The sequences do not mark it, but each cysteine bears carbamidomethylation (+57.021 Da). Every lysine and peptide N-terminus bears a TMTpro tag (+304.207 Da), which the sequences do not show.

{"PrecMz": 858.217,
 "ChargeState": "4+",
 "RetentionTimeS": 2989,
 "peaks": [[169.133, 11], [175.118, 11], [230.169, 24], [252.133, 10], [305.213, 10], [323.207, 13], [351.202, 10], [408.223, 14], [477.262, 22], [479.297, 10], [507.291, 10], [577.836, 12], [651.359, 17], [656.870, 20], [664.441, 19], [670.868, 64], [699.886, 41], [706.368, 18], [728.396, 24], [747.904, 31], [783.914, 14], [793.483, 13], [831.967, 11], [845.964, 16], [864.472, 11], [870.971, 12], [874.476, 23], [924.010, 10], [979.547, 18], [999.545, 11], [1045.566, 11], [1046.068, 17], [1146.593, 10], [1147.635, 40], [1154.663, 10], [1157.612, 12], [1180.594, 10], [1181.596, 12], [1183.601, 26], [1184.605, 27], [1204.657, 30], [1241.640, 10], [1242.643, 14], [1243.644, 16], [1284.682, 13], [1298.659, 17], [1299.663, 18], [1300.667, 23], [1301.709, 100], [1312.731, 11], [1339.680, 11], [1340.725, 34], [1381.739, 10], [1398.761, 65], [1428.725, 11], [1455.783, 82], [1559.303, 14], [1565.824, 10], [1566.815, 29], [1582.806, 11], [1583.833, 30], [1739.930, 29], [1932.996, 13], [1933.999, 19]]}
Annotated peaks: no ion series assigned
ID: unknown

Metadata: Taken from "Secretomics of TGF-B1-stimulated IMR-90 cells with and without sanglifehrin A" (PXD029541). Sample from Homo sapiens. Experimental condition: strain: IMR-90; material: lung fibroblast culture supernatant (secretome); method: TMT multiplexed, Orbitrap Fusion Lumos; extract: tryptic peptides. The digest was prepared with trypsin.